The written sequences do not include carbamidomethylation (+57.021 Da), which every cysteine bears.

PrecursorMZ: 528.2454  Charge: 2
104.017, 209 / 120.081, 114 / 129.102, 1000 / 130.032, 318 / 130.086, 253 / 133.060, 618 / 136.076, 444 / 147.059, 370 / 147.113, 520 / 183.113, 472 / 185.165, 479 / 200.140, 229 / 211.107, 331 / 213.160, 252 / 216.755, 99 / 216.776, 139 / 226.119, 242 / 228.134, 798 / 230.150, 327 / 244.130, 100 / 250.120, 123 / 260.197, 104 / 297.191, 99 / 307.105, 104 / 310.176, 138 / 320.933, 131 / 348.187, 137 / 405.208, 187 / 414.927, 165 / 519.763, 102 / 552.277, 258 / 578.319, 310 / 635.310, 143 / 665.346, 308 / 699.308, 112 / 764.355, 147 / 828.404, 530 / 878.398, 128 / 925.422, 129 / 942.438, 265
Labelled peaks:
120.081 → immonium F
129.102 → y1-H2O
130.086 → y1-NH3
147.113 → y1
200.140 → a2
211.107 → b2-NH3
228.134 → b2
244.130 → y2-NH3
348.187 → y3
405.208 → y4
552.277 → y5
635.310 → y6-CH4SO
699.308 → y6
764.355 → y7-CH4SO
878.398 → y8-CH4SO
Peptide call: LNEM[Oxidation]FGSNK
Probability correct: 0.99
Modifications: oxidation on M4 | Molecular formula: C44H70N12O16S | Share of listed intensity explained: 41% | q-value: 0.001 | Protein: Hsp70-like protein (H312_02450, A0A059EYP3) | Residues: 396-404 | Taxon: Anncaliia algerae

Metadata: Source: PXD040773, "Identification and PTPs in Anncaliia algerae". Origin (species): Anncaliia algerae. Experimental condition: material: purified polar tubes from germinated spores; extract: total extract: 2.5% SDS with 100 mM DTT. Digestion enzyme: trypsin. Spectra from Q Exactive HF, fragmentation method HCD.